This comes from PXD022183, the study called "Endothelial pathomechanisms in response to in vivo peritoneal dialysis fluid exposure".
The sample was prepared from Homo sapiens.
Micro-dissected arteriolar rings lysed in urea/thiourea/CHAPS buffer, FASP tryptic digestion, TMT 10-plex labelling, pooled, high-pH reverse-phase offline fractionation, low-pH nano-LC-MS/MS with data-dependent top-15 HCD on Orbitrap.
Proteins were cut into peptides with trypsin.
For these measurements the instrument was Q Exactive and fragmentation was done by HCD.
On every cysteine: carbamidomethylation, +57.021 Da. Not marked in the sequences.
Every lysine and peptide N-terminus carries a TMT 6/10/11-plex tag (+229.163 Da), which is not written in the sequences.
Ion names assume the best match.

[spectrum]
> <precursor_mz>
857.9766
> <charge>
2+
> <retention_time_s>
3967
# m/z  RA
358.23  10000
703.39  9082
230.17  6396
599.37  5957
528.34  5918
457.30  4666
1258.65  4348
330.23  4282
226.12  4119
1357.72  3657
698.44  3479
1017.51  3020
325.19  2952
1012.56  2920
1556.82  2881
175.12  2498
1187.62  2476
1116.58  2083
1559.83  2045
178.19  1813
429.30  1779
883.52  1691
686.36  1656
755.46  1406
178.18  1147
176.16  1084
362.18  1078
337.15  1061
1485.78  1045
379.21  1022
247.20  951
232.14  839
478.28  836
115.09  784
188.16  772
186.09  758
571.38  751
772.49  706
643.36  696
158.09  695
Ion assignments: {"175.12": "y1 +R", "232.14": "y2 +G", "379.21": "y3 +F", "478.28": "y4 +V", "703.39": "y6 +PQ", "1017.51": "y9 +GQE", "1116.58": "y10 +V", "1187.62": "y11 +A", "1258.65": "y12 +A", "1357.72": "y13 +V", "358.23": "b1 +Q", "457.30": "b2 +V", "528.34": "b3 +A", "599.37": "b4 +A", "698.44": "b5 +V", "755.46": "b6 +G", "883.52": "b7 +Q", "1012.56": "b8 +E", "158.09": "y1-NH3", "362.18": "y3-NH3", "686.36": "y6-NH3", "330.23": "a1", "429.30": "a2", "571.38": "a4", "186.09": "GQ internal", "226.12": "PQ internal", "325.19": "PQV internal", "230.17": "whole tag"}
First choice: QVAAVGQEPQVFGR
ID confidence: 99%
Also possible: none in contention
Mods: only the fixed ones
Formula: C73[13C]4H124N21[15N]O22
Calculated monoisotopic mass: 1713.9365 Da
Stretches of unproven order: P9-Q10